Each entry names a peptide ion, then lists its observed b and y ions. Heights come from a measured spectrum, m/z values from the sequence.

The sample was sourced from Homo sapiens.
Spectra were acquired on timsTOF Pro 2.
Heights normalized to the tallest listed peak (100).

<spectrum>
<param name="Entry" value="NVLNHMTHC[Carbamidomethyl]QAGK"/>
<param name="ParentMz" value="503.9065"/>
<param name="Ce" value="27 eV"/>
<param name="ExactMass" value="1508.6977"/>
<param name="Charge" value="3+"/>
<m_z>466.707 474.229 535.237 563.261 578.305 592.258 648.800 653.793 682.303 698.335 700.320 709.345 801.367 810.393 932.408 947.452 1069.467</m_z>
<intensity>66.7 3.2 26.9 25.4 30.8 34.4 100.0 34.4 20.4 31.9 17.9 21.5 14.3 40.5 28.7 19.0 19.4</intensity>
<annotation>"y8++" "b8++" "y9++" "y5" "b5" "y10++" "y11++" "b11++" "b12++" "y12++" "y6" "b6" "y7" "b7" "y8" "b8" "y9"</annotation>
</spectrum>

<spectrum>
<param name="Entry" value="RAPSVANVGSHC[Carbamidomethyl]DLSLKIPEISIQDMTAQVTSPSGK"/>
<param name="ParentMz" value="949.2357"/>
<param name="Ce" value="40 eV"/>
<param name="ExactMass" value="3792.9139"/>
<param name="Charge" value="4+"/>
<m_z>388.219 475.251 538.783 576.299 582.336 675.367 676.312 696.379 776.370 795.447 803.426 831.922 874.463 896.960 939.501 944.970 975.511 1002.028 1076.560 1106.551 1123.092 1166.608 1221.578 1223.150 1349.637 1351.617</m_z>
<intensity>48.4 100.0 80.3 74.6 50.0 72.1 98.3 55.8 78.7 97.6 41.0 71.3 74.6 18.8 56.5 47.5 41.0 68.0 34.4 53.3 43.4 56.5 40.2 84.4 45.1 28.7</intensity>
<annotation>"y4" "y5" "b11++" "y6" "b6" "y7" "b13++" "b7" "b15++" "b8" "y8" "y16++" "y9" "b17++" "b10" "y18++" "y10" "b19++" "b11" "y11" "b21++" "b22++" "y12" "b23++" "y13" "b13"</annotation>
</spectrum>

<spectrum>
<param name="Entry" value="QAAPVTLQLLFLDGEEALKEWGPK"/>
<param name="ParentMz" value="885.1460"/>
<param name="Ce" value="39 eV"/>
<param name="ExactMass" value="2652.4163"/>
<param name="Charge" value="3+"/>
<m_z>467.261 593.809 616.309 681.393 736.375 744.404 809.909 866.451 922.536 922.993 928.525 987.023 1043.565 1084.086 1094.088 1143.623 1192.149 1227.668 1358.659 1471.743</m_z>
<intensity>60.2 72.9 31.8 21.6 82.4 36.5 49.3 52.7 33.1 62.8 18.9 60.8 37.8 76.4 100.0 56.7 53.4 86.5 33.8 37.2</intensity>
<annotation>"b5" "y10++" "y5" "b7" "y13++" "y6" "y14++" "y15++" "b9" "y16++" "y8" "y17++" "y18++" "b20++" "y19++" "y20++" "y21++" "y22++" "y12" "y13"</annotation>
</spectrum>

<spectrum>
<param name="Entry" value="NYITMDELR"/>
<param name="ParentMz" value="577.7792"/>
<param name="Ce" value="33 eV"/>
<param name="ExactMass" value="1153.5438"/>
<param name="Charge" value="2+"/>
<m_z>278.114 391.198 417.246 532.273 663.313 764.361 877.445 1040.508</m_z>
<intensity>47.8 37.1 24.9 47.8 30.6 100.0 96.7 19.6</intensity>
<annotation>"b2" "b3" "y3" "y4" "y5" "y6" "y7" "y8"</annotation>
</spectrum>

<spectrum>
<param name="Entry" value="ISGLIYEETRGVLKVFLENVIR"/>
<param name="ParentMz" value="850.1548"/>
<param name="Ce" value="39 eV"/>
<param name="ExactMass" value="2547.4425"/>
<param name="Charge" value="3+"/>
<m_z>372.224 484.313 495.293 501.314 610.320 630.357 647.376 743.441 776.419 822.501 829.977 887.023 890.509 903.512 905.461 951.544 960.054 989.578 1024.575 1033.076 1089.618 1117.673 1174.670 1218.187 1230.757</m_z>
<intensity>33.7 46.5 62.2 44.8 51.8 27.3 32.6 30.8 69.2 52.3 69.8 28.5 23.3 57.6 20.9 43.0 75.6 34.9 27.3 54.1 100.0 20.9 54.6 48.3 6.4</intensity>
<annotation>"y6++" "b5" "y8++" "y4" "b11++" "y5" "b6" "y6" "b7" "y14++" "b15++" "y15++" "y7" "b16++" "b8" "y16++" "b17++" "y8" "b18++" "y17++" "y18++" "y9" "y20++" "y21++" "y10"</annotation>
</spectrum>

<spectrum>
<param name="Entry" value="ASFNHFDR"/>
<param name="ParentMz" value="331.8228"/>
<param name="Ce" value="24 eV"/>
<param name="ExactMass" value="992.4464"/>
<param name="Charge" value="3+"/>
<m_z>287.640 290.146 344.662 418.196 420.188 437.214 461.712 557.247 574.273 688.316 819.342 835.385</m_z>
<intensity>53.7 14.9 40.5 27.5 14.6 46.9 25.3 19.4 53.7 100.0 19.1 30.3</intensity>
<annotation>"y4++" "y2" "y5++" "y6++" "b4" "y3" "y7++" "b5" "y4" "y5" "b7" "y6"</annotation>
</spectrum>

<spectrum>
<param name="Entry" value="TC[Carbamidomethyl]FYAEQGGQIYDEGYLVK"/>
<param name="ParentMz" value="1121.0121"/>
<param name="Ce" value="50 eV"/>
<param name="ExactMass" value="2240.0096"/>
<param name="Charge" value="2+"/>
<m_z>359.265 572.217 579.350 643.254 708.393 772.297 900.356 957.377 986.483 1099.567 1142.457 1227.626 1284.647 1662.674</m_z>
<intensity>86.6 68.0 100.0 75.2 61.9 78.4 74.2 86.6 48.5 36.1 74.2 47.4 77.3 28.9</intensity>
<annotation>"y3" "b4" "y5" "b5" "y6" "b6" "b7" "b8" "y8" "y9" "b10" "y10" "y11" "b14"</annotation>
</spectrum>

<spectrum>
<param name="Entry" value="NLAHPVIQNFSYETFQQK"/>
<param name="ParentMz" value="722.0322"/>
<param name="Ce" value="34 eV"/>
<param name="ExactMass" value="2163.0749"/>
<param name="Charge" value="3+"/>
<m_z>403.230 436.230 437.251 494.272 515.746 533.283 550.298 567.806 589.280 632.352 651.346 692.854 710.331 745.436 780.389 873.494 933.463 943.452 945.463 987.537 1030.484 1134.605 1177.552 1221.637 1291.595</m_z>
<intensity>88.0 52.5 55.1 24.7 50.6 34.2 100.0 63.9 26.0 39.9 43.0 53.2 50.6 47.5 38.6 34.8 58.8 85.4 31.0 58.3 31.0 37.4 13.9 62.6 27.2</intensity>
<annotation>"y3" "b4" "b8++" "b9++" "y8++" "b5" "y4" "b10++" "y9++" "b6" "y5" "b12++" "y11++" "b7" "y6" "b8" "y15++" "y7" "b16++" "b9" "y8" "b10" "y9" "b11" "y10"</annotation>
</spectrum>

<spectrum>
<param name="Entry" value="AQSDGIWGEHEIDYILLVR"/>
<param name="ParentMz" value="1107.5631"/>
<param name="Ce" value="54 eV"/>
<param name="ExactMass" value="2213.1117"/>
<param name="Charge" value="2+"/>
<m_z>387.271 459.183 500.355 572.267 758.347 776.503 891.530 944.411 1004.614 1133.656 1210.512 1399.758 1456.779</m_z>
<intensity>100.0 58.9 81.3 63.6 85.1 57.0 44.8 43.9 19.6 35.5 48.6 66.4 70.1</intensity>
<annotation>"y3" "b5" "y4" "b6" "b7" "y6" "y7" "b9" "y8" "y9" "b11" "y11" "y12"</annotation>
</spectrum>

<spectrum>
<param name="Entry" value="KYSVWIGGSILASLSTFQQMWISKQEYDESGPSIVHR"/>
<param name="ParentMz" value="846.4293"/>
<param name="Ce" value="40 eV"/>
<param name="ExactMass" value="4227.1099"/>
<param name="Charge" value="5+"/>
<m_z>312.178 354.711 383.222 411.246 426.738 478.266 489.756 491.259 524.330 548.773 602.840 611.362 630.304 638.358 664.345 681.874 694.826 708.415 738.417 758.855 765.437 777.429 781.932 822.902 834.451 852.469 866.418 891.472 922.961 978.504 981.511 1016.000 1034.049 1081.520 1091.588 1096.538 1099.569 1145.550 1204.672 1209.579 1259.601 1275.710 1333.637 1362.742 1377.153 1388.644</m_z>
<intensity>28.4 53.5 30.0 33.7 35.0 24.7 56.0 21.0 37.9 36.2 44.0 8.2 67.9 30.0 70.8 83.1 39.1 47.7 54.7 55.1 9.5 18.9 36.2 31.3 15.2 44.4 46.5 28.0 35.4 56.0 32.1 38.7 18.1 24.7 100.0 27.6 20.2 45.3 18.5 62.2 17.7 17.7 35.8 3.7 26.8 14.0</intensity>
<annotation>"y2" "y6++" "y7++" "y3" "y8++" "b4" "b9++" "y9++" "y4" "y10++" "b11++" "y5" "y11++" "b12++" "b5" "b13++" "y12++" "y6" "b14++" "y13++" "y7" "b6" "b15++" "y14++" "b7" "y8" "y15++" "b8" "y16++" "b9" "y9" "y17++" "b19++" "y18++" "b10" "y10" "b20++" "y19++" "b11" "y20++" "y11" "b12" "y22++" "b13" "y23++" "y12"</annotation>
</spectrum>

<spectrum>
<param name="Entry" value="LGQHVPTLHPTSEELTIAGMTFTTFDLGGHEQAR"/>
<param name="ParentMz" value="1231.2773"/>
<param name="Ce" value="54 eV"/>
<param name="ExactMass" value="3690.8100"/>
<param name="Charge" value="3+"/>
<m_z>423.745 436.230 535.299 615.797 697.338 733.399 754.359 763.884 867.443 870.949 884.410 919.928 976.470 991.521 1107.565 1129.538 1230.586 1231.623 1331.634 1413.194 1579.267 1579.750 1659.809</m_z>
<intensity>4.4 53.2 33.2 43.9 28.8 19.5 23.4 43.9 49.3 44.9 47.8 45.8 4.4 33.2 39.0 30.7 11.2 100.0 27.8 41.5 27.8 34.6 22.9</intensity>
<annotation>"b8++" "b4" "b5" "y11++" "y6" "b7" "y7" "b14++" "y8" "b16++" "y16++" "y17++" "y18++" "b19++" "b21++" "y10" "y11" "b23++" "y12" "b26++" "y29++" "y14" "b31++"</annotation>
</spectrum>

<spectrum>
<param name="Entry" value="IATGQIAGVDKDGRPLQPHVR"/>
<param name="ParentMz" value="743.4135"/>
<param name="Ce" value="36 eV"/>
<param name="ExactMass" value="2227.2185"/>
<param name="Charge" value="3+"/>
<m_z>471.256 530.312 584.340 651.873 709.387 712.399 749.442 758.921 787.432 811.467 822.950 846.494 879.492 943.521 972.032 1022.556 1058.074 1169.616 1302.739</m_z>
<intensity>51.4 49.3 50.0 100.0 79.6 37.3 43.0 62.0 71.8 52.8 38.7 16.2 67.6 61.3 35.9 65.5 72.6 33.8 6.3</intensity>
<annotation>"b5" "y9++" "b6" "y11++" "y12++" "b8" "y6" "y13++" "y14++" "b9" "y15++" "y7" "y16++" "y17++" "y18++" "y19++" "y20++" "b12" "y11"</annotation>
</spectrum>

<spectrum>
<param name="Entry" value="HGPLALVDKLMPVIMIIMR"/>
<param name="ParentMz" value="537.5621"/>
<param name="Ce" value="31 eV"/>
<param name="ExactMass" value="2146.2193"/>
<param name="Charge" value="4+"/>
<m_z>306.159 402.224 419.243 522.814 532.328 588.334 589.346 636.860 663.368 672.900 686.394 688.414 776.452 803.441 875.521 931.536 1044.620 1216.698</m_z>
<intensity>29.4 26.5 27.9 29.1 78.3 35.7 33.1 23.5 100.0 25.4 47.1 14.7 32.0 30.2 32.3 15.8 13.6 17.7</intensity>
<annotation>"y2" "b8++" "y3" "b10++" "y4" "b11++" "b6" "b12++" "y5" "y11++" "b13++" "b7" "y6" "b8" "y7" "b9" "b10" "y10"</annotation>
</spectrum>